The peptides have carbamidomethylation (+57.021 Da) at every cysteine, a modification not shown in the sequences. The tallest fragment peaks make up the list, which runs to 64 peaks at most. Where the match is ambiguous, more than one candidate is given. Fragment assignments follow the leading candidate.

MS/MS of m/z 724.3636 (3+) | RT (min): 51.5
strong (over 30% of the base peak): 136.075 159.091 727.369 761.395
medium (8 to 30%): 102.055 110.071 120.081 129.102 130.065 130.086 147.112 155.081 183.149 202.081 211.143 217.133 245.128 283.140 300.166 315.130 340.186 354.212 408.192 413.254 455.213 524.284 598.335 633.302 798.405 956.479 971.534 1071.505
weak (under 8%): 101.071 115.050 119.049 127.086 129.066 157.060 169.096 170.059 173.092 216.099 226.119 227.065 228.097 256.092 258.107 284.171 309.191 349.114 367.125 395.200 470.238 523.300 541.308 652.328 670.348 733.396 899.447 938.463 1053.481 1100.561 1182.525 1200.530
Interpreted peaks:
147.112 → y1 +K
300.166 → y2 +H(ox)
413.254 → y3 +L
541.308 → y4 +Q
670.348 → y5 +E
727.369 → y6 +G
798.405 → y7 +A
899.447 → y8 +T
956.479 → y9 +G
1071.505 → y10 +D
1200.530 → y11 +E
354.212 → b4
598.335 → b6 +PF
761.395 → b7 +Y
971.534 → b9 +PL
1100.561 → b10 +E
129.102 → y1-H2O
130.086 → y1-NH3
283.140 → y2-NH3
523.300 → y4-H2O
524.284 → y4-NH3
652.328 → y5-H2O
938.463 → y9-H2O
1053.481 → y10-H2O
1182.525 → y11-H2O
169.096 → b2-NH3
217.133 → b5-H2O²⁺
733.396 → a7
127.086 → GP-CO internal
129.066 → AG internal
155.081 → GP internal
173.092 → TA internal
183.149 → PL-CO internal
211.143 → PL internal
226.119 → GPA internal
245.128 → PF internal
258.107 → EQ internal
315.130 → GEQ internal
340.186 → PLE internal
395.200 → QLH(ox) internal
408.192 → PFY internal
455.213 → PLED internal
101.071 → imm(Q)
102.055 → imm(E)
110.071 → imm(H)
120.081 → imm(F)
136.075 → imm(Y)
Top hit: KGPAPFYPLEDGTAGEQLH(ox)K - 75%; something unlisted - 25%

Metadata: Digest: trypsin. The peptide ions were fragmented by HCD; the mass spectrometer was Q Exactive.